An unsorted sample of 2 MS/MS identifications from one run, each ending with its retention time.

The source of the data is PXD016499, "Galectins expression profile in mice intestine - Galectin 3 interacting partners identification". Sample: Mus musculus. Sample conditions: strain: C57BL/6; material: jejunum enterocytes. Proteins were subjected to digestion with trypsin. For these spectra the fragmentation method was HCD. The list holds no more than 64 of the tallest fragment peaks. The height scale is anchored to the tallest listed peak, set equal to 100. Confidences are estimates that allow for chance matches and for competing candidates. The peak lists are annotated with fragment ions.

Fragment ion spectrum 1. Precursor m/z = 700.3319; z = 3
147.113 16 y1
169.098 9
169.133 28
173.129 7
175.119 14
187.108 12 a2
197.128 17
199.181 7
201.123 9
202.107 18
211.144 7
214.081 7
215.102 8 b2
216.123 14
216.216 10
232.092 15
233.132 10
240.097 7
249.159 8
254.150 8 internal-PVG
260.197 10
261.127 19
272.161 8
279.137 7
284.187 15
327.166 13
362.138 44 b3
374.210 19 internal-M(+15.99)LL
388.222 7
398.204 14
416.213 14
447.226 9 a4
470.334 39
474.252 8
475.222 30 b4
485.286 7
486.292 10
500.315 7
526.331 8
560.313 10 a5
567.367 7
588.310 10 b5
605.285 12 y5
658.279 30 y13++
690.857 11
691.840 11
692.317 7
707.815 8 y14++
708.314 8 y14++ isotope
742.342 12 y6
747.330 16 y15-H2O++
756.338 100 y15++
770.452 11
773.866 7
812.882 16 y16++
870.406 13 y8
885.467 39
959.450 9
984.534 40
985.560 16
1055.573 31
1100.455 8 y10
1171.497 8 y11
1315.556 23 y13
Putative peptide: N(+0.98)VM(+15.99)LLPVGSADDGAHSQNEK (very high)
Elution time: 64.7 minutes

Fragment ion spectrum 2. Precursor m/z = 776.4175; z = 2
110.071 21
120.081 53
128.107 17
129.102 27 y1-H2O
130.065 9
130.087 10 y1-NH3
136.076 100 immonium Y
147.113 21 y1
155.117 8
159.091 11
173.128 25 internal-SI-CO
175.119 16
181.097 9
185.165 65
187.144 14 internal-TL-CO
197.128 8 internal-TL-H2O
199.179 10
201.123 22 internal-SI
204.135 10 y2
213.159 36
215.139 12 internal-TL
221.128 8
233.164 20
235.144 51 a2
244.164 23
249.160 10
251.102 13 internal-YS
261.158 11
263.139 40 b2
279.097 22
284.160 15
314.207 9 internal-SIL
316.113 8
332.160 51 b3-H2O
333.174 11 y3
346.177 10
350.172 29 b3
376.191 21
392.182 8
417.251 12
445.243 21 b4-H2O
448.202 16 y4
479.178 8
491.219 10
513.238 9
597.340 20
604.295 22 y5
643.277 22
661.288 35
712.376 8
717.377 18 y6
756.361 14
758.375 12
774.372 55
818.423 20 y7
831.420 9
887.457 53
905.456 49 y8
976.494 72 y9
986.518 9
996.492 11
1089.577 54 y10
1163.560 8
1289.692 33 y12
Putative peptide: VYSILASTLK(+27.99)DEGK (high)
Elution time: 79.3 minutes